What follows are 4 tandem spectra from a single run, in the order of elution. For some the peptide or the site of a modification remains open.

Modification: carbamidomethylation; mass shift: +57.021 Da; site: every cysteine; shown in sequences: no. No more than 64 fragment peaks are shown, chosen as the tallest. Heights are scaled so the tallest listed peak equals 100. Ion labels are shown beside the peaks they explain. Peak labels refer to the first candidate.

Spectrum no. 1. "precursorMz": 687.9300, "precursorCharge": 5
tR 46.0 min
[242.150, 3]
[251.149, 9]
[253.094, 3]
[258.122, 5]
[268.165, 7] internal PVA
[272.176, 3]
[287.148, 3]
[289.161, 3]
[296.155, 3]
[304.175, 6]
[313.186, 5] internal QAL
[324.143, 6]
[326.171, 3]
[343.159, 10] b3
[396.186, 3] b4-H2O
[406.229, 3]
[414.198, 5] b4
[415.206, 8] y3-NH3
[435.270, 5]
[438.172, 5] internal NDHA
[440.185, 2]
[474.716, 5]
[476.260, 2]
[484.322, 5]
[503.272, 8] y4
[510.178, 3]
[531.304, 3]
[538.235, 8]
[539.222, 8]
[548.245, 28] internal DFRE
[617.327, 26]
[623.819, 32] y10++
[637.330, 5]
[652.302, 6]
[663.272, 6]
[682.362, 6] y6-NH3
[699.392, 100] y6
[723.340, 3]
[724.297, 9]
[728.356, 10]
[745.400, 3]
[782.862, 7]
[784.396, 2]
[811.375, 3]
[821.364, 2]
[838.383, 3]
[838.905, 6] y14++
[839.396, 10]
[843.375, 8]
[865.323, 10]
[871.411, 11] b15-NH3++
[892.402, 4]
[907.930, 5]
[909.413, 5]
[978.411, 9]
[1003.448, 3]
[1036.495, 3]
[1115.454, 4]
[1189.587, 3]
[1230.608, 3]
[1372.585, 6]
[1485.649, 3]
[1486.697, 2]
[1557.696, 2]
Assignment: DVQALWTNDHALAWHLSDDFREDPVAWAR as its M+1 isotope (0.55); or something unlisted (0.45)

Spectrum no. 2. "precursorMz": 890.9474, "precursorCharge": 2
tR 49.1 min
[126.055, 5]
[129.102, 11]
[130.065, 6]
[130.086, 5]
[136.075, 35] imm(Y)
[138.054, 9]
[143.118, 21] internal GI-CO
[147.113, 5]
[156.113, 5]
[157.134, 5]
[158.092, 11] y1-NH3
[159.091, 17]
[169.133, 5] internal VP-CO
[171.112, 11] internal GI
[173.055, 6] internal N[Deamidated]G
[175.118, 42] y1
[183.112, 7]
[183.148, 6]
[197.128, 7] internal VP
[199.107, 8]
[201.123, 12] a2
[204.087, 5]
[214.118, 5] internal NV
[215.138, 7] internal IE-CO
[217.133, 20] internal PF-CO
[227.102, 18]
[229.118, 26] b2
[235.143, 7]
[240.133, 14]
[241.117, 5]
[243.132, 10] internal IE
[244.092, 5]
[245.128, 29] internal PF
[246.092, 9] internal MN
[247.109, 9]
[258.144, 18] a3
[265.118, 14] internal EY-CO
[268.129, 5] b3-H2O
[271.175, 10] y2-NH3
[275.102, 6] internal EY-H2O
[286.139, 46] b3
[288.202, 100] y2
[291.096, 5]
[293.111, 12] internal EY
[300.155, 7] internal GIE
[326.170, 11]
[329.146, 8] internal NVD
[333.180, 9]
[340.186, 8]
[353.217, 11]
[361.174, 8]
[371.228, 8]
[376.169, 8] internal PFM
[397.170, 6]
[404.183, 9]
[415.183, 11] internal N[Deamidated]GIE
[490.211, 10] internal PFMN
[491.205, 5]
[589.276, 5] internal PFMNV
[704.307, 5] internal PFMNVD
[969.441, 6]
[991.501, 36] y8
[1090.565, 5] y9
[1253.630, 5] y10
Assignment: IN[Deamidated]GIEYVPFMNVDLR (0.99)

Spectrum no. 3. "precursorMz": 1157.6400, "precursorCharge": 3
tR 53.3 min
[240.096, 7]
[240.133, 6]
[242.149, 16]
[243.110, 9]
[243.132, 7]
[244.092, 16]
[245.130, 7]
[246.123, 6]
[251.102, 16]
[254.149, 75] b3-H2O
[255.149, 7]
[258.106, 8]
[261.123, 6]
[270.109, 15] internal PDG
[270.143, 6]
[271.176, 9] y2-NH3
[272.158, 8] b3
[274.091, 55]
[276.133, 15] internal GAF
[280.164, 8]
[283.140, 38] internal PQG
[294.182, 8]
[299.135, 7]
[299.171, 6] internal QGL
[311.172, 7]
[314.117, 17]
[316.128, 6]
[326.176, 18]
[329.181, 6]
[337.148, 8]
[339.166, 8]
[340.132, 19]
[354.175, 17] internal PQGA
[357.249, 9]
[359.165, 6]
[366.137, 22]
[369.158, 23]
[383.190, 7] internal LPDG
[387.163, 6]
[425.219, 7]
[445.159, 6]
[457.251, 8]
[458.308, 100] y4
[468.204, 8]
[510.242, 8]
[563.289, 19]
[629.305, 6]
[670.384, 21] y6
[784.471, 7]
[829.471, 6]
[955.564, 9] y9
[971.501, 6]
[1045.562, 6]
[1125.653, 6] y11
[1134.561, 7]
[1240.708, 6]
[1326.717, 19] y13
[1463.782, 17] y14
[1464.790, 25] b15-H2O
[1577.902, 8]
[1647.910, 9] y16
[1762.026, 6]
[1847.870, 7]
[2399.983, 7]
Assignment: LSALPQGAFQGLGELQVLALHSNGLTALPDGLLR as its M+1 isotope (0.50); or something unlisted (0.50)

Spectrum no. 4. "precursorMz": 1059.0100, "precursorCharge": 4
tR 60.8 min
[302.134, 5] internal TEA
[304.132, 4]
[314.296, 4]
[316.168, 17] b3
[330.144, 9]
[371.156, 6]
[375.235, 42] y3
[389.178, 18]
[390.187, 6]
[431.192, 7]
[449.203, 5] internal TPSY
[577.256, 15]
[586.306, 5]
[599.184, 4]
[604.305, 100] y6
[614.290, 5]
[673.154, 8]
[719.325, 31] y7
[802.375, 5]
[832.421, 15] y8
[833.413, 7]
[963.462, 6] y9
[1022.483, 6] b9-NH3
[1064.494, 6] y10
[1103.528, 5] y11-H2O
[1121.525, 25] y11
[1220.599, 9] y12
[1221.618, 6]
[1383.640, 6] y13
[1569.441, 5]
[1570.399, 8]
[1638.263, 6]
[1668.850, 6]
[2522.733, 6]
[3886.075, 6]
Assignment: MALFQTPSYTQPYQGSSVTLSTEAFLYVGTMLDGGDLSR as its M+1 isotope (0.90)

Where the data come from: Sampled organism(s): Homo sapiens. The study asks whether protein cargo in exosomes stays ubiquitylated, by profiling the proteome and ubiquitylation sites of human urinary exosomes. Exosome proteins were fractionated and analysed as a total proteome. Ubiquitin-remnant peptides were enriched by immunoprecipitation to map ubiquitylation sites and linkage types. Recorded for this sample: material: urinary exosomes. The digestion used trypsin. Frag. method: HCD.